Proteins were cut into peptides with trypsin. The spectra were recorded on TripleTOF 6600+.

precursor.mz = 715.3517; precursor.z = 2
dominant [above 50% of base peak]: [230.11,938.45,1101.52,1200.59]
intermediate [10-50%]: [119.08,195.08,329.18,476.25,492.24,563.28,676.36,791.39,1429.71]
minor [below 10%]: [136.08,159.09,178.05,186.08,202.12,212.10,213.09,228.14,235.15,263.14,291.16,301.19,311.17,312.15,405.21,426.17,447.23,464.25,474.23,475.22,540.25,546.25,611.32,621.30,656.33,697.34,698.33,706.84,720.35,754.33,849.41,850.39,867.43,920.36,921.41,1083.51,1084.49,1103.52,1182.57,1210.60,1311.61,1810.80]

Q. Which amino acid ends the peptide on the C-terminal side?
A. Lysine, K.

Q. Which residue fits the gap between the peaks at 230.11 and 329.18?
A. The residue matching the gap of 99.07 is valine (V), residue mass 99.07.

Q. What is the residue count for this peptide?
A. Residues: 13.

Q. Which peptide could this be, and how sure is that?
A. TQVYFDISANGSK
Estimated confidence: very strong, 99%

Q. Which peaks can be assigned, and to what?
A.
| m/z | ion |
|---|---|
| 136.08 | imm. Y |
| 202.12 | a2 |
| 212.10 | b2-H2O |
| 213.09 | b2-NH3 |
| 230.11 | b2 |
| 291.16 | y3 |
| 311.17 | b3-H2O |
| 312.15 | b3-NH3 |
| 329.18 | b3 |
| 405.21 | y4 |
| 426.17 | internal YFD |
| 464.25 | a4 |
| 474.23 | b4-H2O |
| 475.22 | b4-NH3 |
| 476.25 | y5 |
| 492.24 | b4 |
| 546.25 | y6-NH3 |
| 563.28 | y6 |
| 621.30 | b5-H2O |
| 676.36 | y7 |
| 706.84 | p-NH3^2 |
| 754.33 | b6 |
| 791.39 | y8 |
| 849.41 | b7-H2O |
| 850.39 | b7-NH3 |
| 867.43 | b7 |
| 938.45 | y9 |
| 1083.51 | y10-H2O |
| 1084.49 | y10-NH3 |
| 1101.52 | y10 |
| 1182.57 | y11-H2O |
| 1200.59 | y11 |
| 1311.61 | y12-NH3 |